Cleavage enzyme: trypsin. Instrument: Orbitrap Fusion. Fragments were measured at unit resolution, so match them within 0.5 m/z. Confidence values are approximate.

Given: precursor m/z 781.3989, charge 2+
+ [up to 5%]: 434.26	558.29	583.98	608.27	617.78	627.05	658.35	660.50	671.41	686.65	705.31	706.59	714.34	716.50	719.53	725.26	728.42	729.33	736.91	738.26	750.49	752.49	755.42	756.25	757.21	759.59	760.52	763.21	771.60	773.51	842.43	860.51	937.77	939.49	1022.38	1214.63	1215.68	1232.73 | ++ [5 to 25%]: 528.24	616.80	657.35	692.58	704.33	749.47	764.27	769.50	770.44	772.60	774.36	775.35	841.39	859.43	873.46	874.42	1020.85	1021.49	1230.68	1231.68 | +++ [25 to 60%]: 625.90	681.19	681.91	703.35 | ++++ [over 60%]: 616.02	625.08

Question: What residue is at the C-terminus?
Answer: Arginine, symbol R.

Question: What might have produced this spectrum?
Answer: ISMPIM[Oxidation]VAPTAMQR
Match confidence: very high

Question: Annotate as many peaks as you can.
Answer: y3 = 434.26; y11^2 = 616.02; b6-18 = 671.41; y12^2 = 681.19; y6 = 703.35; y6 iso1 = 704.33; b7-18 = 770.44; b7-18 iso1 = 771.60; parent-18^2 = 772.60; y7 = 774.36; y7 iso1 = 775.35; b8-18 = 841.39; b8-18 iso1 = 842.43; b8 = 859.43; b8 iso1 = 860.51; y8 = 873.46; y8 iso1 = 874.42; y11 = 1230.68

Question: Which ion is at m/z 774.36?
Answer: m/z 774.36 = y7; the last 7 residues (APTAMQR), charge 1+.

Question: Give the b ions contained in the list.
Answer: b8.

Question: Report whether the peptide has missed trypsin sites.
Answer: Count: 0.

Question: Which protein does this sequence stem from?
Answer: (S)-2-hydroxy-acid oxidase (KP509_30G034800, A0A8T2R368), residues 71 to 84 (other genes whose proteins hold it: 1).